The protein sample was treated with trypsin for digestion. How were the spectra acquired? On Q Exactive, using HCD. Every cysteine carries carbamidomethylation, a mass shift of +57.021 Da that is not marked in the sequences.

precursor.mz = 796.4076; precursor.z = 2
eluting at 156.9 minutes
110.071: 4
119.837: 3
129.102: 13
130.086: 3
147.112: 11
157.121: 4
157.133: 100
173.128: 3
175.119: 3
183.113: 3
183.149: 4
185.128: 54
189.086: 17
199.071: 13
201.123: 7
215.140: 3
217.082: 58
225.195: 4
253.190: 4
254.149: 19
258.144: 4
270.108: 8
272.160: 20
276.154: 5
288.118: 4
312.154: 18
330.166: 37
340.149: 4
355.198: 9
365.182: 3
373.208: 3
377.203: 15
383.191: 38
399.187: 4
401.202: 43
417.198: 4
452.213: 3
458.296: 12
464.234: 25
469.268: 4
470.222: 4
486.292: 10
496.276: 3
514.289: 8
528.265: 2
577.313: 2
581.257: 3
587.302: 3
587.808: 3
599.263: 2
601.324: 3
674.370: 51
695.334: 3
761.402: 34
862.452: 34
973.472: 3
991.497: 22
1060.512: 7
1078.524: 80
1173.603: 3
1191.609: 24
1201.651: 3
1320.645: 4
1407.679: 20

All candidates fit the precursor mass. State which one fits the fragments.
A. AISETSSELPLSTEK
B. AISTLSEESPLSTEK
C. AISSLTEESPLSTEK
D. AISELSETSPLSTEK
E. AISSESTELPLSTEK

D, sequence AISELSETSPLSTEK. Match counts for b and y ions: 12 for A, 13 for B, 11 for C, 18 for D and 10 for E.

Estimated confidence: 0.99
Explained peaks:
y(1)-H2O: 129.102
y(1)-NH3: 130.086
y(1): 147.112
a(2): 157.133
internal IS-CO: 173.128
internal IS-H2O: 183.113
b(2): 185.128
internal TS: 189.086
internal SE-H2O: 199.071
internal IS: 201.123
internal SE: 217.082
b(3)-H2O: 254.149
y(2)-H2O: 258.144
b(3): 272.160
y(2): 276.154
internal ISE-H2O: 312.154
internal ISE: 330.166
a(4): 373.208
y(3): 377.203
b(4)-H2O: 383.191
b(4): 401.202
internal SELS: 417.198
y(4): 464.234
a(5): 486.292
b(5)-H2O: 496.276
b(5): 514.289
internal PLSTE: 528.265
y(5): 577.313
y(11)-H2O^2: 587.302
y(11)-H2O^2+i: 587.808
b(6): 601.324
y(6): 674.370
y(13)-H2O^2: 695.334
y(7): 761.402
y(8): 862.452
y(9)-H2O: 973.472
y(9): 991.497
y(10)-H2O: 1060.512
y(10): 1078.524
y(11)-H2O: 1173.603
y(11): 1191.609
y(12): 1320.645
y(13): 1407.679